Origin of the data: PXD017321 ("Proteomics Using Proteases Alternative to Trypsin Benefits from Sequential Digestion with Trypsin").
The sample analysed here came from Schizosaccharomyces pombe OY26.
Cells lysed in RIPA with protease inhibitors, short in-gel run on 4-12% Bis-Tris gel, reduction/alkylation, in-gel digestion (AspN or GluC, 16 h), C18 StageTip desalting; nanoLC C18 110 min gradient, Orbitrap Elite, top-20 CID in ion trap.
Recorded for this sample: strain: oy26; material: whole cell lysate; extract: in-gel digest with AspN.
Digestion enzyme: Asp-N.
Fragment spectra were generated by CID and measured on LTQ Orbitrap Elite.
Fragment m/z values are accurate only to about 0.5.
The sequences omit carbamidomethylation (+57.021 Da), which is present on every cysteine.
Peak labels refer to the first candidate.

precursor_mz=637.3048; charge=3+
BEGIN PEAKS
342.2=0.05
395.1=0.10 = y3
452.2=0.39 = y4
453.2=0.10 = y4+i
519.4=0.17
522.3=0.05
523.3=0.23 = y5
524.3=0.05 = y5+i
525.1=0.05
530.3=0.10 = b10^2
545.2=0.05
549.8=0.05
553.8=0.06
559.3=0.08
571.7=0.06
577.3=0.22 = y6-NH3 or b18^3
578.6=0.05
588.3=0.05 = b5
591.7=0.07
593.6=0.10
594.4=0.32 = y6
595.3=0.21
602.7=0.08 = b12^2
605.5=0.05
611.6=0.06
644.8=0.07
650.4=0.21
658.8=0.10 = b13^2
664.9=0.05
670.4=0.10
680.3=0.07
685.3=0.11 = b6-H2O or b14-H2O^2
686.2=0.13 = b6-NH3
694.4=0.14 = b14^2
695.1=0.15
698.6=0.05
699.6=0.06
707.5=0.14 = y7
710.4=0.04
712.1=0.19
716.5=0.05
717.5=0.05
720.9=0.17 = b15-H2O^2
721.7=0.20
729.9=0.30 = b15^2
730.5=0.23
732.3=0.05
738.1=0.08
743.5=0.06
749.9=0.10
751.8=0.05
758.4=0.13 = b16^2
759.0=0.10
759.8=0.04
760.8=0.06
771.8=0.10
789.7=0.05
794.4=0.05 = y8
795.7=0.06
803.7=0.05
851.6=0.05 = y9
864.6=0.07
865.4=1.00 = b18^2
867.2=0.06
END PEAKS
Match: DRSNDDSIGVGSIAAGGRY
Confidence: 0.99
Mass error: -0.0 ppm
Bonds covered: 9 of 18
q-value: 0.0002
Taxon: Schizosaccharomyces pombe
Measured neutral mass: 1908.893 Da
Stretches of unproven order: D1-D5, D6-V10, G17-R18